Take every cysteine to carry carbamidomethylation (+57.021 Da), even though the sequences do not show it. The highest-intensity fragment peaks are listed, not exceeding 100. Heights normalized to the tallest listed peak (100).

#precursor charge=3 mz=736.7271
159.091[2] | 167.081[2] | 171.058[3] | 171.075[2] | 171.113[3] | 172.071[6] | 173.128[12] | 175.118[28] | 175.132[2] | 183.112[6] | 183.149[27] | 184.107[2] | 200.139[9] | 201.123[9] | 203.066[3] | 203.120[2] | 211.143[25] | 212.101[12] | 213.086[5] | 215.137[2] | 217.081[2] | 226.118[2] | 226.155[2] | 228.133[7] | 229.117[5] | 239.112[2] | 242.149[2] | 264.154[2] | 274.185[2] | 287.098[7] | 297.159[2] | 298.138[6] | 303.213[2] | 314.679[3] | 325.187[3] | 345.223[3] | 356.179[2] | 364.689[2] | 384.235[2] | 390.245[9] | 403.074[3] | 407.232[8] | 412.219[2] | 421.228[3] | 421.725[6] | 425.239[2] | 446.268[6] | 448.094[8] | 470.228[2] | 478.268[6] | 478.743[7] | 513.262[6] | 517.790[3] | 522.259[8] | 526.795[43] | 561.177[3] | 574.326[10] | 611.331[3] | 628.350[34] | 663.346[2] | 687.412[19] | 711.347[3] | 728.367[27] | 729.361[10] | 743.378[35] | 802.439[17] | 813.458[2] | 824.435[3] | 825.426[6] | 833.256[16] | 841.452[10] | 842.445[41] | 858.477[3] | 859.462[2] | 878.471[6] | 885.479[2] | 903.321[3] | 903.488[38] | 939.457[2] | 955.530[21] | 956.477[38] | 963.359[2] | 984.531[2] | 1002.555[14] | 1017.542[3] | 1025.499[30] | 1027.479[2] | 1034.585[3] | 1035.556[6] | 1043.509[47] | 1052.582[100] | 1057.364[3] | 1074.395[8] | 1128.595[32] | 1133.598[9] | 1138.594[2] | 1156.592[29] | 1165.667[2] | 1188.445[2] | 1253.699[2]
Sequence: NLRETNLDSLPLVDTHSKR
Est. probability: 99%
Modified residues: none
Precursor mass error: -2.9 ppm
Protein match: Vimentin (VIM, P08670)
Precursor neutral mass: 2207.159 Da
Labelled peaks:
173.128: internal-SL-CO
175.118: y1
183.112: internal-SL-H2O
183.149: internal-LP-CO
184.107: b3-NH3(2+)
200.139: a2
201.123: internal-SL
203.066: internal-DS
211.143: internal-LP
217.081: internal-DT
228.133: b2
229.117: internal-LD
239.112: internal-TH
264.154: y4(2+)
303.213: y2
314.679: y5(2+)
364.689: b6(2+)
384.235: b3
390.245: y3
412.219: b7-H2O(2+)
421.228: b7(2+)
421.725: y7(2+)
425.239: internal-PLVD
470.228: b8-NH3(2+)
478.268: y8(2+)
478.743: b8(2+)
517.790: y9-H2O(2+)
522.259: b9(2+)
526.795: y9(2+)
574.326: y10-H2O(2+)
611.331: y5-NH3
628.350: y5
663.346: internal-PLVDTH
711.347: b6-NH3
728.367: b6
743.378: y6
813.458: a7
825.426: y7-NH3
841.452: b7
842.445: y7
939.457: b8-NH3
955.530: y8
956.477: b8
1025.499: b9-H2O
1035.556: y9-NH3
1043.509: b9
1052.582: y9
1128.595: a10
1156.592: b10
1165.667: y10

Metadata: Sampled organism(s): Homo sapiens. The method of fragmentation was HCD.